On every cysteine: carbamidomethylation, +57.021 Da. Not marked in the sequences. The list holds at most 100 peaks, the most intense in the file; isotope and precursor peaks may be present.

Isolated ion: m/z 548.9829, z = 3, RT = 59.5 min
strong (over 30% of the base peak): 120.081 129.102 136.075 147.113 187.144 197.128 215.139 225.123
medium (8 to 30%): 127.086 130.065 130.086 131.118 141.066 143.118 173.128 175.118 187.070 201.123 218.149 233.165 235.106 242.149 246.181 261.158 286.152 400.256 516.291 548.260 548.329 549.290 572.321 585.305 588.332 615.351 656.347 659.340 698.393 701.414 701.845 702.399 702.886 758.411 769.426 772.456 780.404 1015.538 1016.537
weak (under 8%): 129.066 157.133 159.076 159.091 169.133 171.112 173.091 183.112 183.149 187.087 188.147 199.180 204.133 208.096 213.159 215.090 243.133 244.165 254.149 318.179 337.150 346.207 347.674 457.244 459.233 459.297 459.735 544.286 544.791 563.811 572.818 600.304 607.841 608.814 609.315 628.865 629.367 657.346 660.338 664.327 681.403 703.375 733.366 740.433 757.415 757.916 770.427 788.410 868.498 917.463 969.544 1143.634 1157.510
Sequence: LQFLKDQALELQAK (99%)
Modifications: none; Calculated mass: 1643.9247 Da; Matched intensity: 35%; Cleavages seen: 11 of 13; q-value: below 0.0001; Protein: Uncharacterized protein (A0A7M7Q3P4); Species: Nasonia vitripennis; Precursor neutral mass: 1643.927 Da; Order not fixed by the main ion series: L1-Q2, D6-Q7
Identified fragments:
imm. F: 120.081
y1-18: 129.102
y1-17: 130.086
y1: 147.113
y2-17: 201.123
y2: 218.149
b2-17: 225.123
b2: 242.149
y3: 346.207
y4: 459.297
y10-17(2+): 563.811
y10(2+): 572.321
y10(2+)+i: 572.818
y5: 588.332
y11(2+): 628.865
y11(2+)+i: 629.367
y6: 701.414
y12(2+): 702.399
y13-18(2+): 757.415
y13-18(2+)+i: 757.916
y7: 772.456
y9: 1015.538
y9+i: 1016.537
y10: 1143.634

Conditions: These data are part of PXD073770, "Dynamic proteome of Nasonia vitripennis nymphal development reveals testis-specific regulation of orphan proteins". Organism of origin: Nasonia vitripennis. Peptides were produced with trypsin as the protease. The experiment used Q Exactive HF as its mass spectrometer.